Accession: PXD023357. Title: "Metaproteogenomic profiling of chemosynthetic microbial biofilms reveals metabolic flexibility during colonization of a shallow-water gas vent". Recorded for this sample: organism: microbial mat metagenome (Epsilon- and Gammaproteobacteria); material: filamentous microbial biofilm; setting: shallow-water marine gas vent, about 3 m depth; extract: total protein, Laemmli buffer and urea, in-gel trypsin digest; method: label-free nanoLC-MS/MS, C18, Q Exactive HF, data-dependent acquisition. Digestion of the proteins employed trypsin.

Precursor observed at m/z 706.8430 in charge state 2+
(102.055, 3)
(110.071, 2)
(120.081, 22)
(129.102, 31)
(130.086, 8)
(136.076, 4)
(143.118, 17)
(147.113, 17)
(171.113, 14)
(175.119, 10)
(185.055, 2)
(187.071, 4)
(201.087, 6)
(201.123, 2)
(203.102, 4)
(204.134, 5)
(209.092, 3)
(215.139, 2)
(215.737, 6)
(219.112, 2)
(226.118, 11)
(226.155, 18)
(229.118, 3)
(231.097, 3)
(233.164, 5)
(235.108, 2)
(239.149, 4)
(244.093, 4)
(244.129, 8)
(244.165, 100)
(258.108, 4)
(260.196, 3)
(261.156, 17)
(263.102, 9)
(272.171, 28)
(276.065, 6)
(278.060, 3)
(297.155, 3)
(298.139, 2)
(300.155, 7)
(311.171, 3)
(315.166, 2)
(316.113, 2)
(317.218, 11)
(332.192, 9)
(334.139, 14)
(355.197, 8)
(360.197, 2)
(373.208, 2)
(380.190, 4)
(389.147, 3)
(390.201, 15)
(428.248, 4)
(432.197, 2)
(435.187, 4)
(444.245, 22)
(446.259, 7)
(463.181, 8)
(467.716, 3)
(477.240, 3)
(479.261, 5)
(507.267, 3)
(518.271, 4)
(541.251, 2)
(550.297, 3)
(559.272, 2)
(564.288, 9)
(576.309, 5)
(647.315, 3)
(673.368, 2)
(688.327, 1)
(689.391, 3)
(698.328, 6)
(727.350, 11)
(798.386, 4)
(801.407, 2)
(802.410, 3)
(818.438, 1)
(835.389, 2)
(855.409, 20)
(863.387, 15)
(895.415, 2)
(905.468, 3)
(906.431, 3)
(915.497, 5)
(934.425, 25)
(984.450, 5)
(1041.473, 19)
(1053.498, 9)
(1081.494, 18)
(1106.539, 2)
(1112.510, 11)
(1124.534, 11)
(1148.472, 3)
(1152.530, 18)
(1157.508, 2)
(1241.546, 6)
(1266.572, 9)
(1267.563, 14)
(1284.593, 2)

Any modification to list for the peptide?
No.

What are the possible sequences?
VRFDESEAFANK
Confidence in the match: firm

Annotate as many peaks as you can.
m/z 129.10: y1-H2O
m/z 934.43: b8
m/z 120.08: immonium F
m/z 1152.53: b10
m/z 1081.49: b9
m/z 147.11: y1
m/z 261.16: y2
m/z 863.39: b7
m/z 1124.53: a10
m/z 1053.50: a9
m/z 1266.57: b11
m/z 332.19: y3
m/z 130.09: y1-NH3
m/z 244.13: y2-NH3
m/z 698.33: parent-NH3++
m/z 479.26: y4
m/z 518.27: b4
m/z 435.19: SEAF internal
m/z 239.15: b2-NH3
m/z 467.72: b8++
m/z 102.06: immonium E
m/z 647.32: b5
m/z 550.30: y5
m/z 906.43: a8
m/z 432.20: b7++
m/z 835.39: a7
m/z 895.42: y8
m/z 315.17: y3-NH3
m/z 541.25: b9++
m/z 1157.51: y10
Probably mixed in: TEELNKEVASNSELVQSSR, 3+, precursor 707.35. Ions: y1 175.12, b2 231.10, y4 477.24, y5 576.31, y6 689.39, y7 818.44, y8 905.47, y10 1106.54